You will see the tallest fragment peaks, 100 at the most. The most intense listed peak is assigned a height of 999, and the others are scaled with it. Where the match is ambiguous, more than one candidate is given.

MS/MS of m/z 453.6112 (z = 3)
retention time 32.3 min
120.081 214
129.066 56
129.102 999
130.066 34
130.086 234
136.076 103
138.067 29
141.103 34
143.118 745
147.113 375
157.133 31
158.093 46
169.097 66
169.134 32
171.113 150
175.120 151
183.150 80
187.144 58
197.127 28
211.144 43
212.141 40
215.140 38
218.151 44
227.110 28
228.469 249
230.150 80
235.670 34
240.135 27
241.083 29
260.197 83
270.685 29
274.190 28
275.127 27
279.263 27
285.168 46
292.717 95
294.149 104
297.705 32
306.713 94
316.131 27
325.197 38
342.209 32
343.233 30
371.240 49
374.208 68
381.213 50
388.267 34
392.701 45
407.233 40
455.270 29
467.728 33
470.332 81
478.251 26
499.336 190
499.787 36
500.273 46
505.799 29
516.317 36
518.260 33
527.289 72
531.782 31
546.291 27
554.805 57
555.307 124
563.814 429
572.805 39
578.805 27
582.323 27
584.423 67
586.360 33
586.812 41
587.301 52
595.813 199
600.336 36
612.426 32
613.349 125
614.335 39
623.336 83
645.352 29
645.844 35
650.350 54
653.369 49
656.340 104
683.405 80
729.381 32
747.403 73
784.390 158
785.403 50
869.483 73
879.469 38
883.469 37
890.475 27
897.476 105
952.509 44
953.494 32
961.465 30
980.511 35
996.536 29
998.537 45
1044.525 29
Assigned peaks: y1 = 147.113 | y2 = 218.151 | y6 = 650.350 | y7 = 747.403 | y7 2+ = 374.208 | b3 = 371.240 | b4 = 499.336 | b5 = 612.426 | b5 2+ = 306.713 | y1-H2O = 129.102 | y1-NH3 = 130.086 | y6-CH4SO = 586.360 | y7-CH4SO = 683.405 | y7-CH4SO 2+ = 342.209 | b5-H2O 2+ = 297.705 | b8-H2O 2+ = 455.270 | b9-H2O 2+ = 505.799 | a5 = 584.423
Putative IDs: {"RTLKIPAM[+15.9949]TIAK": 0.99}
PTMs: oxidation on M8
Share of listed intensity explained: 30%
Cleavages seen: 6 of 11
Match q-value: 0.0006
Taxon: Homo sapiens
Measured neutral mass: 1357.812 Da
Residues the ladder does not order: R1-L3, A7-I10

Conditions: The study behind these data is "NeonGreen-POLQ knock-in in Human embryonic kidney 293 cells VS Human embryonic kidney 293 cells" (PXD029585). Organism of origin: Homo sapiens. The sample: strain: HEK-293T; material: nuclear extract; extract: mNeonGreen-Trap immunoprecipitation. The proteins underwent trypsin digestion. Acquisition: HCD on Orbitrap Exploris 480.